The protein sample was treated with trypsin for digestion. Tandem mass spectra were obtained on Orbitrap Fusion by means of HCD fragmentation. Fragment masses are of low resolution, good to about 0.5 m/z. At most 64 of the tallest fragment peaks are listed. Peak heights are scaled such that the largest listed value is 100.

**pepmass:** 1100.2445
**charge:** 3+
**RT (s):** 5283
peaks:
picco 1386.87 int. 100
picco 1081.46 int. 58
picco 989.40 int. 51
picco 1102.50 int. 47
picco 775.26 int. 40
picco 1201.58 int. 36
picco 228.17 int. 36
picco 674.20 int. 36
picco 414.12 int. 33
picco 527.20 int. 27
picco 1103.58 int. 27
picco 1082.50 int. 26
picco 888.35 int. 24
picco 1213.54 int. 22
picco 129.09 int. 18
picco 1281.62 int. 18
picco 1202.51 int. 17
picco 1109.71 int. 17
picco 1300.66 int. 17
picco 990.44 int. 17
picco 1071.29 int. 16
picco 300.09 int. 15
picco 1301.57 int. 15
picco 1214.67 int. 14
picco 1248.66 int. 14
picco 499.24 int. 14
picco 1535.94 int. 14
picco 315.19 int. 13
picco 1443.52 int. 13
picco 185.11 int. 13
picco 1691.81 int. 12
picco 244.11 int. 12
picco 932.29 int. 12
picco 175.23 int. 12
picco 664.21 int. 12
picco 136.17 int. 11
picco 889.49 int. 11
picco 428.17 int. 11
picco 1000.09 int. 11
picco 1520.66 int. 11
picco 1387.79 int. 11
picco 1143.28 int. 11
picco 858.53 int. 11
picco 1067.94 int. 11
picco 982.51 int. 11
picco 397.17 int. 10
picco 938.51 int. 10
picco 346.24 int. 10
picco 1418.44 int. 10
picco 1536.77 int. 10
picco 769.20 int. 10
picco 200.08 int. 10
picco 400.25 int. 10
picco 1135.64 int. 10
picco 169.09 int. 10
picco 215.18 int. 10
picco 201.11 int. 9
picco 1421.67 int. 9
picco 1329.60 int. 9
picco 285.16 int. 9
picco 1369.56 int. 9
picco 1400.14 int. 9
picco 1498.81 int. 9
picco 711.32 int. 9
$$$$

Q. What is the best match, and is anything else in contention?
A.
- VQGEIPENADLKTLVGNGYVVITITPSEGER | firm, 99%

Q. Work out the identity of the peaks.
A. y26²⁺ 1386.87 | y9 989.40 | y10 1102.50 | y7 775.26 | y11 1201.58 | b2 228.17 | y6 674.20 | b4 414.12 | b5 527.20 | y10 isotope 1103.58 | y8 888.35 | y11 isotope 1202.51 | y12 1300.66 | y9 isotope 990.44 | y12 isotope 1301.57 | a5 499.24 | y27²⁺ 1443.52 | y16 1691.81 | y8 isotope 889.49 | b19²⁺ 1000.09 | y14 1520.66 | b4-NH3 397.17 | b9 938.51 | a2 200.08 | b3 285.16

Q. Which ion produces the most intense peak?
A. m/z 1386.87 corresponds to y26²⁺, i.e. the last 26 residues (PENADLKTLVGNGYVVITITPSEGER), charge 2+.

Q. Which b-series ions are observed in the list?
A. b2, b3, b4, b5, b9 and b19.

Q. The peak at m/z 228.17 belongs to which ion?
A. For m/z 228.17, the assignment is b2: the first 2 residues (VQ), charge 1+.

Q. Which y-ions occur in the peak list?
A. y6, y7, y8, y9, y10, y11, y12, y14, y16, y26 and y27.